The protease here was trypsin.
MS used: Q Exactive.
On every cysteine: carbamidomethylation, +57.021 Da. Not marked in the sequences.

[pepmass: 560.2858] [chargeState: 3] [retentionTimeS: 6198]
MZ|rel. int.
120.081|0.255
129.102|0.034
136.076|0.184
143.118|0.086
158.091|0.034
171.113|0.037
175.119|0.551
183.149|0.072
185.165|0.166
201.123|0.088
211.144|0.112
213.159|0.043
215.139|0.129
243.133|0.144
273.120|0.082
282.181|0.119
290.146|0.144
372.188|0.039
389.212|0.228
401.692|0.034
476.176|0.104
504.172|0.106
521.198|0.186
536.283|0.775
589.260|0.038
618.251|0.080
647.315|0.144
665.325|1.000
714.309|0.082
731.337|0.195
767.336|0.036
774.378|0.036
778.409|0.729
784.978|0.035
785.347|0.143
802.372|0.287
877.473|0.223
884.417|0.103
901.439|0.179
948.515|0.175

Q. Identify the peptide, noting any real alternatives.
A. YGDNAPLAVIEFVDR
Confidence in the match: 99%

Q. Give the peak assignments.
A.
- imm F, 120.08
- imm Y, 136.08
- internal AV-CO, 143.12
- y1-NH3, 158.09
- internal AV, 171.11
- y1, 175.12
- internal PL-CO, 183.15
- internal VI-CO, 185.17
- internal PL, 211.14
- internal VI, 213.16
- internal IE-CO, 215.14
- internal IE, 243.13
- y2-NH3, 273.12
- internal APL, 282.18
- y2, 290.15
- y3-NH3, 372.19
- y3, 389.21
- b5-NH3, 504.17
- b5, 521.20
- y4, 536.28
- b6, 618.25
- y5-H2O, 647.32
- y5, 665.33
- b7-NH3, 714.31
- b7, 731.34
- a8, 774.38
- y6, 778.41
- b8-NH3, 785.35
- b8, 802.37
- y7, 877.47
- b9-NH3, 884.42
- b9, 901.44
- y8, 948.52